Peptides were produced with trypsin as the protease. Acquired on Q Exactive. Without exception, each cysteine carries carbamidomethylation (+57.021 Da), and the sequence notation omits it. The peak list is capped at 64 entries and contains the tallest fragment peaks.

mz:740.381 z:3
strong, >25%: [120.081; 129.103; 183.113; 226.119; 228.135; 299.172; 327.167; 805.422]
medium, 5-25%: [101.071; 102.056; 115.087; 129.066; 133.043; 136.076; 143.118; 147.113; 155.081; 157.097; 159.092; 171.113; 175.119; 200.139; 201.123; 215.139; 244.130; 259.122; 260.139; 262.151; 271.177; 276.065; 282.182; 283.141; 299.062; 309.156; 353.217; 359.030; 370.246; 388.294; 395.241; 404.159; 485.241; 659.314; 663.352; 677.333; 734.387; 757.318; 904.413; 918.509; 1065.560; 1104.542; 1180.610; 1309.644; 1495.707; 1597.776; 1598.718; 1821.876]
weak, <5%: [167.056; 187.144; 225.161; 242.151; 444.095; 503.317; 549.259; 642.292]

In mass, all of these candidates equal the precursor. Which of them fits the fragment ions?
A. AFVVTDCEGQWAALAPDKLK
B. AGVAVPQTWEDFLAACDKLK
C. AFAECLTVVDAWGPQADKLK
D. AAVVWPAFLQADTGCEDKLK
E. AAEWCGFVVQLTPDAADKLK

B. The b and y ions that match come to 3 for A, 14 for B, 3 for C, 4 for D and 3 for E.

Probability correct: 99%
Ions assigned:
mz,ion
147.113,y1
388.294,y3
503.317,y4
663.352,y5
734.387,y6
805.422,y7
918.509,y8
1180.610,y10
1309.644,y11
1495.707,y12
1821.876,y15
129.066,b2
228.135,b3
299.172,b4
129.103,y1-H2O
101.071,a2
200.139,a3
271.177,a4
143.118,internal-VA-CO
157.097,internal-GV
171.113,internal-VA
226.119,internal-PQ
244.130,internal-DK
276.065,internal-CD
309.156,internal-PQT-H2O
327.167,internal-PQT
404.159,internal-CDK
642.292,internal-PQTWE
757.318,internal-PQTWED
102.056,imm E
120.081,imm F
133.043,imm C(cam)
159.092,imm W